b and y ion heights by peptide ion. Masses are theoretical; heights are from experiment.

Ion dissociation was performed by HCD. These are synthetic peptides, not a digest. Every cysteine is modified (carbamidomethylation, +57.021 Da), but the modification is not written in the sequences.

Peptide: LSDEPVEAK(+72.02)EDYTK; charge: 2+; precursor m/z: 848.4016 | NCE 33
Mz:147.113 | RelativeIntensity:22.5 | label:y1
Mz:201.123 | RelativeIntensity:19.4 | label:b2
Mz:248.160 | RelativeIntensity:15.1 | label:y2
Mz:316.150 | RelativeIntensity:37.2 | label:b3
Mz:411.224 | RelativeIntensity:19.8 | label:y3
Mz:445.193 | RelativeIntensity:26.2 | label:b4
Mz:526.251 | RelativeIntensity:19.8 | label:y4
Mz:542.246 | RelativeIntensity:4.1 | label:b5
Mz:626.309 | RelativeIntensity:22.9 | label:y10^2+
Mz:655.293 | RelativeIntensity:29.6 | label:y5
Mz:841.394 | RelativeIntensity:23.5 | label:b8
Mz:855.409 | RelativeIntensity:28.4 | label:y6
Mz:926.447 | RelativeIntensity:53.4 | label:y7
Mz:1055.489 | RelativeIntensity:66.7 | label:y8
Mz:1154.558 | RelativeIntensity:24.7 | label:y9
Mz:1251.610 | RelativeIntensity:100.0 | label:y10
Mz:1380.653 | RelativeIntensity:5.5 | label:y11
Mz:1495.680 | RelativeIntensity:8.4 | label:y12
Mz:1582.712 | RelativeIntensity:5.8 | label:y13

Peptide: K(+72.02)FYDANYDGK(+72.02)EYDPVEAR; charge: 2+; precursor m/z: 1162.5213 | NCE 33
Mz:175.119 | RelativeIntensity:31.0 | label:y1
Mz:246.156 | RelativeIntensity:17.1 | label:y2
Mz:348.192 | RelativeIntensity:17.4 | label:b2
Mz:375.199 | RelativeIntensity:5.4 | label:y3
Mz:511.255 | RelativeIntensity:11.4 | label:b3
Mz:571.320 | RelativeIntensity:100.0 | label:y5
Mz:626.282 | RelativeIntensity:7.4 | label:b4
Mz:686.347 | RelativeIntensity:9.7 | label:y6
Mz:697.319 | RelativeIntensity:4.1 | label:b5
Mz:811.362 | RelativeIntensity:2.5 | label:b6
Mz:849.410 | RelativeIntensity:9.2 | label:y7
Mz:978.453 | RelativeIntensity:14.0 | label:y8
Mz:1178.569 | RelativeIntensity:3.9 | label:y9
Mz:1235.590 | RelativeIntensity:24.7 | label:y10
Mz:1350.617 | RelativeIntensity:16.0 | label:y11
Mz:1513.681 | RelativeIntensity:6.9 | label:y12
Mz:1627.724 | RelativeIntensity:4.7 | label:y13
Mz:1698.761 | RelativeIntensity:3.9 | label:y14
Mz:1813.787 | RelativeIntensity:2.7 | label:y15
Mz:1976.851 | RelativeIntensity:3.4 | label:y16

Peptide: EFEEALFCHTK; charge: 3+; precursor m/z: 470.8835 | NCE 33
Mz:147.113 | RelativeIntensity:100.0 | label:y1
Mz:248.160 | RelativeIntensity:21.3 | label:y2
Mz:277.118 | RelativeIntensity:10.5 | label:b2
Mz:346.663 | RelativeIntensity:15.3 | label:y5^2+
Mz:385.219 | RelativeIntensity:56.4 | label:y3
Mz:403.205 | RelativeIntensity:14.9 | label:y6^2+
Mz:438.723 | RelativeIntensity:8.7 | label:y7^2+
Mz:545.250 | RelativeIntensity:55.2 | label:y4
Mz:692.318 | RelativeIntensity:94.6 | label:y5
Mz:805.403 | RelativeIntensity:22.9 | label:y6
Mz:876.440 | RelativeIntensity:23.3 | label:y7

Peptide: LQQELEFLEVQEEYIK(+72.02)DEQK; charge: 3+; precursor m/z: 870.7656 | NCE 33
Mz:147.113 | RelativeIntensity:21.1 | label:y1
Mz:242.150 | RelativeIntensity:42.4 | label:b2
Mz:275.171 | RelativeIntensity:19.5 | label:y2
Mz:370.208 | RelativeIntensity:25.7 | label:b3
Mz:404.214 | RelativeIntensity:16.4 | label:y3
Mz:416.724 | RelativeIntensity:11.8 | label:y6^2+
Mz:499.251 | RelativeIntensity:17.2 | label:b4
Mz:519.241 | RelativeIntensity:81.2 | label:y4
Mz:612.335 | RelativeIntensity:23.4 | label:b5
Mz:719.357 | RelativeIntensity:100.0 | label:y5
Mz:741.378 | RelativeIntensity:43.8 | label:b6
Mz:832.441 | RelativeIntensity:49.0 | label:y6
Mz:888.446 | RelativeIntensity:53.1 | label:b7
Mz:995.504 | RelativeIntensity:42.2 | label:y7
Mz:1001.530 | RelativeIntensity:19.6 | label:b8
Mz:1124.547 | RelativeIntensity:40.9 | label:y8
Mz:1130.573 | RelativeIntensity:17.3 | label:b9
Mz:1253.590 | RelativeIntensity:33.8 | label:y9
Mz:1381.648 | RelativeIntensity:16.7 | label:y10

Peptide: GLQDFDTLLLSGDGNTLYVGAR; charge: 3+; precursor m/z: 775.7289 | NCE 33
Mz:171.113 | RelativeIntensity:31.5 | label:b2
Mz:175.119 | RelativeIntensity:87.2 | label:y1
Mz:246.156 | RelativeIntensity:7.0 | label:y2
Mz:299.171 | RelativeIntensity:16.7 | label:b3
Mz:303.178 | RelativeIntensity:43.1 | label:y3
Mz:402.246 | RelativeIntensity:47.7 | label:y4
Mz:414.198 | RelativeIntensity:7.7 | label:b4
Mz:533.270 | RelativeIntensity:9.6 | label:y10^2+
Mz:565.309 | RelativeIntensity:100.0 | label:y5
Mz:678.393 | RelativeIntensity:51.3 | label:y6
Mz:777.341 | RelativeIntensity:9.9 | label:b7
Mz:779.441 | RelativeIntensity:32.3 | label:y7
Mz:890.425 | RelativeIntensity:21.3 | label:b8
Mz:893.484 | RelativeIntensity:24.0 | label:y8
Mz:950.505 | RelativeIntensity:37.8 | label:y9
Mz:1003.509 | RelativeIntensity:13.1 | label:b9
Mz:1065.532 | RelativeIntensity:29.9 | label:y10
Mz:1122.554 | RelativeIntensity:59.5 | label:y11
Mz:1209.586 | RelativeIntensity:71.3 | label:y12
Mz:1322.670 | RelativeIntensity:32.3 | label:y13
Mz:1435.754 | RelativeIntensity:9.7 | label:y14

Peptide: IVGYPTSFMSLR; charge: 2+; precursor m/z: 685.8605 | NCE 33
Mz:175.119 | RelativeIntensity:9.0 | label:y1
Mz:213.160 | RelativeIntensity:25.9 | label:b2
Mz:270.181 | RelativeIntensity:29.4 | label:b3
Mz:288.203 | RelativeIntensity:1.2 | label:y2
Mz:375.235 | RelativeIntensity:1.4 | label:y3
Mz:469.742 | RelativeIntensity:6.5 | label:y8^2+
Mz:506.276 | RelativeIntensity:2.1 | label:y4
Mz:551.273 | RelativeIntensity:1.1 | label:y9^2+
Mz:653.344 | RelativeIntensity:3.3 | label:y5
Mz:740.376 | RelativeIntensity:8.1 | label:y6
Mz:841.424 | RelativeIntensity:8.2 | label:y7
Mz:938.476 | RelativeIntensity:100.0 | label:y8
Mz:1101.540 | RelativeIntensity:3.2 | label:y9
Mz:1158.561 | RelativeIntensity:46.6 | label:y10
Mz:1257.630 | RelativeIntensity:3.5 | label:y11

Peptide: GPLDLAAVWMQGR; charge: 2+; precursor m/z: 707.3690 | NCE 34
Mz:155.081 | RelativeIntensity:40.7 | label:b2
Mz:175.119 | RelativeIntensity:17.0 | label:y1
Mz:232.140 | RelativeIntensity:10.0 | label:y2
Mz:268.166 | RelativeIntensity:13.8 | label:b3
Mz:360.199 | RelativeIntensity:6.4 | label:y3
Mz:383.193 | RelativeIntensity:39.6 | label:b4
Mz:491.239 | RelativeIntensity:14.2 | label:y4
Mz:496.277 | RelativeIntensity:6.8 | label:b5
Mz:567.314 | RelativeIntensity:3.7 | label:b6
Mz:677.319 | RelativeIntensity:51.4 | label:y5
Mz:776.387 | RelativeIntensity:39.8 | label:y6
Mz:847.424 | RelativeIntensity:75.5 | label:y7
Mz:918.461 | RelativeIntensity:100.0 | label:y8
Mz:1031.546 | RelativeIntensity:36.5 | label:y9
Mz:1146.572 | RelativeIntensity:53.5 | label:y10
Mz:1259.656 | RelativeIntensity:18.8 | label:y11

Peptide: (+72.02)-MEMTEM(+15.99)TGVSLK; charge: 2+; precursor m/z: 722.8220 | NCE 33
Mz:147.113 | RelativeIntensity:73.4 | label:y1
Mz:260.197 | RelativeIntensity:40.2 | label:y2
Mz:347.229 | RelativeIntensity:100.0 | label:y3
Mz:503.319 | RelativeIntensity:43.1 | label:y5
Mz:604.366 | RelativeIntensity:37.8 | label:y6
Mz:751.402 | RelativeIntensity:35.6 | label:y7
Mz:880.444 | RelativeIntensity:27.3 | label:y8
Mz:981.492 | RelativeIntensity:42.1 | label:y9

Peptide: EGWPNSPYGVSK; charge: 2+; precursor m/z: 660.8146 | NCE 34
Mz:147.113 | RelativeIntensity:8.3 | label:y1
Mz:187.071 | RelativeIntensity:4.4 | label:b2
Mz:234.145 | RelativeIntensity:18.7 | label:y2
Mz:325.679 | RelativeIntensity:1.4 | label:y6^2+
Mz:333.213 | RelativeIntensity:3.0 | label:y3
Mz:373.151 | RelativeIntensity:6.9 | label:b3
Mz:390.235 | RelativeIntensity:11.4 | label:y4
Mz:470.203 | RelativeIntensity:1.5 | label:b4
Mz:474.743 | RelativeIntensity:23.2 | label:y9^2+
Mz:553.298 | RelativeIntensity:4.9 | label:y5
Mz:567.783 | RelativeIntensity:2.5 | label:y10^2+
Mz:650.351 | RelativeIntensity:38.1 | label:y6
Mz:737.383 | RelativeIntensity:30.0 | label:y7
Mz:851.426 | RelativeIntensity:23.5 | label:y8
Mz:948.479 | RelativeIntensity:100.0 | label:y9

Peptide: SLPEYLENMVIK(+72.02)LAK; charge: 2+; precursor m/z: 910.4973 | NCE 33
Mz:147.113 | RelativeIntensity:47.8 | label:y1
Mz:201.123 | RelativeIntensity:36.4 | label:b2
Mz:218.150 | RelativeIntensity:47.9 | label:y2
Mz:298.176 | RelativeIntensity:25.9 | label:b3
Mz:331.234 | RelativeIntensity:56.4 | label:y3
Mz:531.350 | RelativeIntensity:100.0 | label:y4
Mz:644.434 | RelativeIntensity:63.1 | label:y5
Mz:743.503 | RelativeIntensity:64.1 | label:y6
Mz:801.926 | RelativeIntensity:12.3 | label:b13^2+
Mz:810.439 | RelativeIntensity:14.2 | label:y13^2+
Mz:874.543 | RelativeIntensity:34.7 | label:y7
Mz:988.586 | RelativeIntensity:75.0 | label:y8
Mz:1117.629 | RelativeIntensity:89.3 | label:y9
Mz:1230.713 | RelativeIntensity:71.3 | label:y10
Mz:1393.776 | RelativeIntensity:64.0 | label:y11
Mz:1522.819 | RelativeIntensity:12.9 | label:y12
Mz:1619.871 | RelativeIntensity:19.2 | label:y13

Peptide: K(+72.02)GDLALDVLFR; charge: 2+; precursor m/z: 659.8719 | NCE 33
Mz:175.119 | RelativeIntensity:48.0 | label:y1
Mz:258.145 | RelativeIntensity:28.2 | label:b2
Mz:322.187 | RelativeIntensity:8.6 | label:y2
Mz:373.172 | RelativeIntensity:100.0 | label:b3
Mz:435.271 | RelativeIntensity:15.0 | label:y3
Mz:486.256 | RelativeIntensity:8.0 | label:b4
Mz:534.340 | RelativeIntensity:42.2 | label:y4
Mz:557.293 | RelativeIntensity:11.4 | label:b5
Mz:649.367 | RelativeIntensity:29.9 | label:y5
Mz:762.451 | RelativeIntensity:49.0 | label:y6
Mz:833.488 | RelativeIntensity:69.2 | label:y7
Mz:946.572 | RelativeIntensity:32.4 | label:y8
Mz:1061.599 | RelativeIntensity:36.3 | label:y9
Mz:1118.620 | RelativeIntensity:56.0 | label:y10

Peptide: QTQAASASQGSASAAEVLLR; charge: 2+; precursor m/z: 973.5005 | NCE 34
Mz:175.119 | RelativeIntensity:35.2 | label:y1
Mz:230.114 | RelativeIntensity:20.6 | label:b2
Mz:288.203 | RelativeIntensity:7.2 | label:y2
Mz:358.172 | RelativeIntensity:21.4 | label:b3
Mz:401.287 | RelativeIntensity:11.3 | label:y3
Mz:429.209 | RelativeIntensity:14.2 | label:b4
Mz:500.246 | RelativeIntensity:13.6 | label:b5
Mz:500.355 | RelativeIntensity:17.6 | label:y4
Mz:629.398 | RelativeIntensity:8.2 | label:y5
Mz:700.435 | RelativeIntensity:11.1 | label:y6
Mz:771.472 | RelativeIntensity:8.9 | label:y7
Mz:858.504 | RelativeIntensity:24.4 | label:y8
Mz:929.541 | RelativeIntensity:23.7 | label:y9
Mz:930.428 | RelativeIntensity:8.5 | label:b10
Mz:1016.573 | RelativeIntensity:18.0 | label:y10
Mz:1073.595 | RelativeIntensity:86.3 | label:y11
Mz:1201.654 | RelativeIntensity:31.0 | label:y12
Mz:1288.686 | RelativeIntensity:100.0 | label:y13
Mz:1359.723 | RelativeIntensity:52.7 | label:y14
Mz:1446.755 | RelativeIntensity:86.5 | label:y15
Mz:1517.792 | RelativeIntensity:46.8 | label:y16
Mz:1588.829 | RelativeIntensity:35.5 | label:y17
Mz:1716.887 | RelativeIntensity:9.5 | label:y18